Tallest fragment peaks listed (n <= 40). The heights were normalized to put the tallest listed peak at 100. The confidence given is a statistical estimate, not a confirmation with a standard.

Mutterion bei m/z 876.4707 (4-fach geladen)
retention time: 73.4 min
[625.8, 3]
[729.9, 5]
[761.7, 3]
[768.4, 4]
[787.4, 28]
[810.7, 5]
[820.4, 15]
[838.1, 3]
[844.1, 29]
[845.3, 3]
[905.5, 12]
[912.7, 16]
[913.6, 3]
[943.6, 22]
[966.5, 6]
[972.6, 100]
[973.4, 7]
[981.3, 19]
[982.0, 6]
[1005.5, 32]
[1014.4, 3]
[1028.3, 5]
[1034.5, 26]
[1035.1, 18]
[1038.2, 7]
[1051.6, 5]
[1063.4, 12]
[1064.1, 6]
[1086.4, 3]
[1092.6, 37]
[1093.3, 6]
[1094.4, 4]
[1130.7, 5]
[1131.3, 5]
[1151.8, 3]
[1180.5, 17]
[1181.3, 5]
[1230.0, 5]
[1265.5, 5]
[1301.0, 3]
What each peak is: [(912.7, "y19++"), (981.3, "y20++ +H"), (1038.2, "y21++ +L"), (1180.5, "y24++ +GDL"), (787.4, "y24+++"), (844.1, "y26+++ +AV"), (905.5, "y28+++ +LA"), (943.6, "y29+++ +N"), (1005.5, "y31+++ +VS"), (1092.6, "y34+++ +SSS"), (820.4, "y8-NH3 or y25+++"), (972.6, "y30+++ or y20-H2O++")]
Match: LNSSSVSNLAAVGDLLHSSQ(deam)ASLTAALGLRPAPAGR (confidence 60%); alternatively LN(deam)SSSVSNLAAVGDLLHSSQASLTAALGLRPAPAGR (confidence 10%); alternatively LNSSSVSN(deam)LAAVGDLLHSSQASLTAALGLRPAPAGR (confidence 10%)
Neutral mass: 3501.854 Da

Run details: Organisms in this study: Mus musculus and Rattus norvegicus. The enzyme used for digestion was trypsin. Peptides were fragmented with CID. Fragments were measured at unit resolution, so match them within 0.5 m/z.